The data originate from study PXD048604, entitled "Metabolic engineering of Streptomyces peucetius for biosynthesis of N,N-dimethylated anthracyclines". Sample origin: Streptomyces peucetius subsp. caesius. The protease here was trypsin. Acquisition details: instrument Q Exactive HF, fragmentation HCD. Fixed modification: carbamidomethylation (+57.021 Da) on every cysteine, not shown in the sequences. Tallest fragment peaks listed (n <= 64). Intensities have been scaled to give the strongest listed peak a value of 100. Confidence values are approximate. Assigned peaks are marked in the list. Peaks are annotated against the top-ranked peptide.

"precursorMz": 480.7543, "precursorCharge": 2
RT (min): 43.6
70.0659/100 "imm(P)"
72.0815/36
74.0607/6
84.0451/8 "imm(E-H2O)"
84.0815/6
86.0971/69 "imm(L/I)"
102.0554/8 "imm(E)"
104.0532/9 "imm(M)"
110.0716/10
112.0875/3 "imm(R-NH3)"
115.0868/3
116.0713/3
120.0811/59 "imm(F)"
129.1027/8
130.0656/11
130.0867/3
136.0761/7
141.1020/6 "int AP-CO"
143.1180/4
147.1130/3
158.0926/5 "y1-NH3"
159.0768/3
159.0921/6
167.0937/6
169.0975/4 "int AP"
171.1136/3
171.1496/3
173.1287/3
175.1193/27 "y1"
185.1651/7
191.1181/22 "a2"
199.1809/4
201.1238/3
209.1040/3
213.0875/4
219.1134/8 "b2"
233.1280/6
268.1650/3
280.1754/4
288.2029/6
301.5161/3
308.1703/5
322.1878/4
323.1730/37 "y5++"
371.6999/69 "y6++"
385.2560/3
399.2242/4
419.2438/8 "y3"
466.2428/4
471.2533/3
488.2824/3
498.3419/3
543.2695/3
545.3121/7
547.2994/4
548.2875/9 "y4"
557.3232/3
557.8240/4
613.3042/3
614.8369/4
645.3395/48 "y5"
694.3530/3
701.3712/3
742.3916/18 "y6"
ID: FAPPELMR
Est. probability: 99%
Next best: none close
Formula: C44H69N11O11S | Calculated monoisotopic mass: 959.4899 Da | Precursor mass error: +4.3 ppm | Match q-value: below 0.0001 | Protein: 3-hydroxyacyl-CoA dehydrogenase family protein (OGH68_25120, A0ABY6IE16) | Protein's organism: Streptomyces peucetius | Measured neutral mass: 959.494 Da